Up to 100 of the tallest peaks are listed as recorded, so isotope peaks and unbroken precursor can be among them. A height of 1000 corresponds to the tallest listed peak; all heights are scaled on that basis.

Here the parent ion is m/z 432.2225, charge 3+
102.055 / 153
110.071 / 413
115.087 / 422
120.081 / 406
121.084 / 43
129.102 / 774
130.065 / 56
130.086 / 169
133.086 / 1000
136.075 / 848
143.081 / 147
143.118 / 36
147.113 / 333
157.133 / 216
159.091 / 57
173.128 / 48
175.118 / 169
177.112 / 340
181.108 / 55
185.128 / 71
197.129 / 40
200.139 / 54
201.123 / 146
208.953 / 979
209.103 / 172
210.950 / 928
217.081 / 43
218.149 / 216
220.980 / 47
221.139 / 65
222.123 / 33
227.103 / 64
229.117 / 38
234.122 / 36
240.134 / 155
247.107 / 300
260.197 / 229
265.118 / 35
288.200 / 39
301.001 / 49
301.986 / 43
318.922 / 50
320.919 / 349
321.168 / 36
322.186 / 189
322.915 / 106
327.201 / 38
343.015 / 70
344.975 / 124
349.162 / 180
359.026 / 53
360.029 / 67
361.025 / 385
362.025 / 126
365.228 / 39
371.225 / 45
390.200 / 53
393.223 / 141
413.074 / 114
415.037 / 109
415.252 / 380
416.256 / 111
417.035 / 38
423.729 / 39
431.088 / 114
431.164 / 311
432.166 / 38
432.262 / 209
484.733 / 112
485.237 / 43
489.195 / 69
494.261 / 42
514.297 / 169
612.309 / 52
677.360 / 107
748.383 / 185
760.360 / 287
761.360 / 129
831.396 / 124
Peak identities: y1 = 147.113 | y2 = 218.149 | y4 = 390.200 | y7 = 760.360 | y8 = 831.396 | y9++ = 484.733 | y12++ = 612.309 | b2 = 143.081 | b4 = 327.201 | y1-H2O = 129.102 | y1-NH3 = 130.086 | y2-H2O = 200.139 | y2-NH3 = 201.123 | a2 = 115.087 | immonium H = 110.071 | immonium W = 159.091 | y9++ iso1 = 485.237 | y7 iso1 = 761.360
Sequences that fit:
1) AAAIHAPWSGDAK - 0.99
Formula: C58H87N17O17; Calculated mass: 1293.6466 Da; Error: -0.7 ppm; Order not fixed by the main ion series: A3-I4, P7-S9, G10-D11

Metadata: Cleavage enzyme: trypsin. Instrument and fragmentation method: Q Exactive HF, HCD.